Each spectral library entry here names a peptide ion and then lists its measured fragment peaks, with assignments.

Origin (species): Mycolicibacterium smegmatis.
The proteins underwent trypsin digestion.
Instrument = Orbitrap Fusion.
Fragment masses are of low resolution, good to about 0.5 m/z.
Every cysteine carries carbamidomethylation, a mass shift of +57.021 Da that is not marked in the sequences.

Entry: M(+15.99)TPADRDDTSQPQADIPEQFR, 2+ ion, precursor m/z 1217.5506
```
1) 1349.69/22
2) 1208.99/127
3) 1186.58/442
4) 1185.96/999
5) 1177.24/116
6) 1172.67/90
7) 1164.03/101
8) 1145.01/41
9) 1105.49/37
10) 1100.66/38
11) 1094.36/46
12) 1093.32/44
13) 1087.57/49
14) 1086.76/39
15) 1044.58/27
16) 1035.44/23
17) 999.92/23
18) 989.65/37
19) 977.58/24
20) 975.17/25
21) 953.07/50
22) 952.25/227 y16²⁺
23) 919.76/37
24) 918.55/69 b8
25) 917.67/41
26) 916.57/31
27) 865.67/21
28) 864.36/25
29) 861.75/36
30) 855.55/33
31) 854.46/26
32) 837.76/34
33) 836.49/27
34) 803.49/34 b7
35) 791.54/41
36) 790.51/161 y6 isotope
37) 789.50/266 y6
38) 787.42/20
39) 772.62/39
40) 739.32/19
41) 712.09/24
42) 679.28/22
43) 677.46/42 y5 isotope
44) 676.41/99 y5
45) 660.36/31
46) 659.38/50 y5-NH3
47) 642.21/33
48) 616.46/29
49) 606.33/29
50) 588.24/20
51) 579.33/30 y4
52) 578.25/19
53) 544.29/19
54) 494.74/18
55) 450.33/47 y3
56) 429.20/17
57) 401.30/34
58) 355.25/19
59) 313.24/19
60) 303.47/20
61) 262.13/21
62) 195.20/19
63) 175.15/80 y1
64) 129.20/18
```
ID confidence: 0.99